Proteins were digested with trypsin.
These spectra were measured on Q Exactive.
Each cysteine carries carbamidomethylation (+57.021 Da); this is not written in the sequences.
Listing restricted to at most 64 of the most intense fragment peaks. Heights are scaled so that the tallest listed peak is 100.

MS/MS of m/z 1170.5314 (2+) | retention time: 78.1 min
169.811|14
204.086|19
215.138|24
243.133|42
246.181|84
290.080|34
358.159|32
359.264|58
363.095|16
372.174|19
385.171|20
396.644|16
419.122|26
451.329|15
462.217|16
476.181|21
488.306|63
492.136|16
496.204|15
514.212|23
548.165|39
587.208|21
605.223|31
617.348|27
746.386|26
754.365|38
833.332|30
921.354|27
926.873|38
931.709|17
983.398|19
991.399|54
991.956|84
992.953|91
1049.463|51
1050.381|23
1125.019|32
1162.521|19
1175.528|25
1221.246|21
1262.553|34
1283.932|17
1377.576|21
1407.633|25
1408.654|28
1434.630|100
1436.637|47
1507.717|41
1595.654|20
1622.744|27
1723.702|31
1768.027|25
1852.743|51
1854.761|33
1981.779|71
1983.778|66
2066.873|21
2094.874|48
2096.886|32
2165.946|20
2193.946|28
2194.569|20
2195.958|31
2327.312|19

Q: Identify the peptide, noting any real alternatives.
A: IEDSCIDVSRCVCEEELVK [99%]

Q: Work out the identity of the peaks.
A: 246.181 y2 +VK, 359.264 y3 +L, 488.306 y4 +E, 617.348 y5 +E, 746.386 y6 +E, 1408.654 y11, 1507.717 y12 +V, 754.365 y12^2, 1622.744 y13 +D, 991.956 y16^2 +SCI, 1049.463 y17^2 +D, 243.133 b2 +IE, 358.159 b3 +D, 605.223 b5 +SC, 833.332 b7 +ID, 1175.528 b10 +VSR, 1434.630 b12 +CV, 1723.702 b14 +CE, 1852.743 b15 +E, 926.873 b15^2, 1981.779 b16 +E, 991.399 b16^2, 2094.874 b17 +L, 2193.946 b18 +V, 587.208 b5-18, 215.138 a2, 2066.873 a17, 2165.946 a18, 290.080 internal CE, 363.095 internal DSC, 372.174 internal EEL, 419.122 internal CEE, 476.181 internal DSCI, 492.136 internal EDSC, 548.165 internal CEEE

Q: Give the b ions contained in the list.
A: b2, b3, b5, b7, b10, b12, b14, b15, b16, b17 and b18.